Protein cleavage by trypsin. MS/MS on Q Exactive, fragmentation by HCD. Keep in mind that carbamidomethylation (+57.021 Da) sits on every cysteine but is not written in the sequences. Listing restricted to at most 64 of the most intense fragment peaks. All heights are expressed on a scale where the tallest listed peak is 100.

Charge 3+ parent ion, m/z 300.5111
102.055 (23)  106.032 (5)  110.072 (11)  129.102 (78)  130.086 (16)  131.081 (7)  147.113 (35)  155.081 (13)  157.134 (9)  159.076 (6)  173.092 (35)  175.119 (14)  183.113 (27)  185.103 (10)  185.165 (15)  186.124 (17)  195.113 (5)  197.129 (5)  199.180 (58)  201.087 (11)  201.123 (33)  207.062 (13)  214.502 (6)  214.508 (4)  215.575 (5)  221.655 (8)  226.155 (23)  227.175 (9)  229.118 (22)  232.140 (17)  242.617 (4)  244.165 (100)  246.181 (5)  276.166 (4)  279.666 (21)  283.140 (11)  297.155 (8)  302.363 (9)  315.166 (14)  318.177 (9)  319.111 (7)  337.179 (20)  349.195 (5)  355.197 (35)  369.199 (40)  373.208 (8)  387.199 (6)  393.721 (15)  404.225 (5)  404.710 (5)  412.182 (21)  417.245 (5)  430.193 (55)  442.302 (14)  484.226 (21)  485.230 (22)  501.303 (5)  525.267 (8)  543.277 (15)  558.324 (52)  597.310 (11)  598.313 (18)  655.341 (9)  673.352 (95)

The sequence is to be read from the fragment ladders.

Precursor (3+) at m/z 300.5111: neutral mass 898.511 Da.

Beginning at water plus a proton (19.018), read the y ions from the C-terminus:
y1 147.113: +128.095 = K
y2 244.165: +97.052 = P
y3 373.208: +129.043 = E
y4 501.303: +128.095 = K
y5 558.324: +57.021 = G
y6 673.352: +115.028 = D
From the final y ion to the whole peptide (MH+): 226.17 = a mass that would fit L/I + L/I

So far the sequence reads <gap 226.17>DGKEPK, with masses in place of the unread parts.

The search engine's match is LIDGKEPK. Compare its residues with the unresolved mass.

LI weighs 226.168, for the gap of 226.17.
Its calculated mass is 898.512 Da, and the precursor gives 898.511.

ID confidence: very high
Labelled peaks: 244.165 -> y2 | 673.352 -> y6 | 129.102 -> y1-H2O | 199.180 -> a2 | 430.193 -> int DGKE | 558.324 -> y5 | 147.113 -> y1 | 355.197 -> y3-H2O | 102.055 -> imm E | 226.155 -> y2-H2O | 279.666 -> y5²⁺ | 337.179 -> y6²⁺ | 130.086 -> y1-NH3 | 393.721 -> y7²⁺ | 315.166 -> int GKE | 655.341 -> y6-H2O | 227.175 -> b2 | 297.155 -> int GKE-H2O | 373.208 -> y3 | 501.303 -> y4